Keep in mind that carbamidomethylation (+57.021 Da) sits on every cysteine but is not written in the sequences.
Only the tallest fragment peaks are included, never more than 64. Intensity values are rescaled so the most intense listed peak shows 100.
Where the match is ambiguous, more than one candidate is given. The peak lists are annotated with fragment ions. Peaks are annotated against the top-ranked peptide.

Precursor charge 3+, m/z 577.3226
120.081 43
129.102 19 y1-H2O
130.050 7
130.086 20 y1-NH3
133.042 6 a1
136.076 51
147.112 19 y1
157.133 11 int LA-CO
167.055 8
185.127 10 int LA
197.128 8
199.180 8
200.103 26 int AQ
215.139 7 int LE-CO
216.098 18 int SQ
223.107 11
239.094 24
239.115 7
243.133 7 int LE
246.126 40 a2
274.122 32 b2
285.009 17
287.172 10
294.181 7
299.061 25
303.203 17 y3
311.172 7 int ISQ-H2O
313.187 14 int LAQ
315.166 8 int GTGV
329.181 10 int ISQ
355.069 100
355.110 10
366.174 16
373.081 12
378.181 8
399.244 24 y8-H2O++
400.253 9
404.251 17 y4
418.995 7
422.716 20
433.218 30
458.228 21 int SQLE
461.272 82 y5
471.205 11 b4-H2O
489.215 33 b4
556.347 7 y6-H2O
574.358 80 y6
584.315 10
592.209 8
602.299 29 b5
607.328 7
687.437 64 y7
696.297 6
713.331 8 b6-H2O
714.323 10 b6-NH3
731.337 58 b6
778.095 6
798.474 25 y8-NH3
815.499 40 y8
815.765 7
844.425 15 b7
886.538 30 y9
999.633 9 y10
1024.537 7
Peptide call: CISQLELAQLIGTGVK (99%)
Modified residues: only the fixed ones
Molecular formula: C75H132N20O24S
Calculated monoisotopic mass: 1728.9444 Da
Precursor mass error: +0.9 ppm
Intensity explained: 63%
Cleavages seen: 12 of 15
Stretches of unproven order: C1-I2, S3-Q4, G14-V15

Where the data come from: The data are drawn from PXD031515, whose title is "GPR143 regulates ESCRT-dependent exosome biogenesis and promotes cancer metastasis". Material from Homo sapiens was analysed. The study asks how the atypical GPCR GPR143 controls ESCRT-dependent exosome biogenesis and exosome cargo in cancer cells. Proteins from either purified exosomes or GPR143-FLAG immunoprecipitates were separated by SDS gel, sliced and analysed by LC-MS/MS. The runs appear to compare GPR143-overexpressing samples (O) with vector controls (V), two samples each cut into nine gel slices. Instrument: Q Exactive.